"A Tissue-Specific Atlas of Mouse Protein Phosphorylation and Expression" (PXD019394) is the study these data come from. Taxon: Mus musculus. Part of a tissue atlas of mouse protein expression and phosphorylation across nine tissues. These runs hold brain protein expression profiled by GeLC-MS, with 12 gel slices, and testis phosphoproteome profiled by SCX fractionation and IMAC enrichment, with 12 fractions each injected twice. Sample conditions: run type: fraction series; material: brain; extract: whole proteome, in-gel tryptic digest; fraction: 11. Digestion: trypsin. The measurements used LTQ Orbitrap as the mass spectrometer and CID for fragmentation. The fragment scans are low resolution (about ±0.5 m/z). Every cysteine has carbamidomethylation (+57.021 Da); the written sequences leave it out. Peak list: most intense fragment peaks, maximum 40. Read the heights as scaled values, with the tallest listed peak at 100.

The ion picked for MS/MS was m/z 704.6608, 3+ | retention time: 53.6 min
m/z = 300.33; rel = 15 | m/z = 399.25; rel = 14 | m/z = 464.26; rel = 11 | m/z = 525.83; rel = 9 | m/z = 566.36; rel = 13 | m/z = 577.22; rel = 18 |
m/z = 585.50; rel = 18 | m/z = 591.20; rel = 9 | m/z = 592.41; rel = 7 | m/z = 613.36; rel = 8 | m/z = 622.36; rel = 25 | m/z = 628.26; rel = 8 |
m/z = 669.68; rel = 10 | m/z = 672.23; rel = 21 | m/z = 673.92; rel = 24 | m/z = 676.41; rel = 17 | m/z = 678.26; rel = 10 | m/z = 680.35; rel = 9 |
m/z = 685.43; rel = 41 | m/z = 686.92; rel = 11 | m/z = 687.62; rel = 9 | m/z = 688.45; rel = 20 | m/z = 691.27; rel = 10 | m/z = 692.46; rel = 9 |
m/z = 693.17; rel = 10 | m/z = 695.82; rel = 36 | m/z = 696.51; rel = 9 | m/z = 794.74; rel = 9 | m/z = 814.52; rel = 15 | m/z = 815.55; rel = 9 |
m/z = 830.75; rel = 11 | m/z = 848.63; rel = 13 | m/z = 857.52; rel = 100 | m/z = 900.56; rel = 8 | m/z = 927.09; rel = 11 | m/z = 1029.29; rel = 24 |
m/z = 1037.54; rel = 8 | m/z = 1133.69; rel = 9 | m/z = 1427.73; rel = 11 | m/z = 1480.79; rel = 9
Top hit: WIVPGGGM[Oxidation]EPEEEPDGAAVR, strong
Modifications: oxidation on M8; Theoretical neutral mass: 2110.9630 Da; Precursor error: -1.1 ppm; Bond coverage: 3 of 19; From protein: Diphosphoinositol polyphosphate phosphohydrolase 3-alpha (Nudt10, P0C027); Residues: 45-64; Species: Mus musculus
Peak annotations:
- 685.43: y(7)
- 857.52: y(17)++
- 300.33: b(2) +WI
- 1427.73: b(13)
- 585.50: y(11)++ or b(11)++
- 814.52: y(8) or b(8)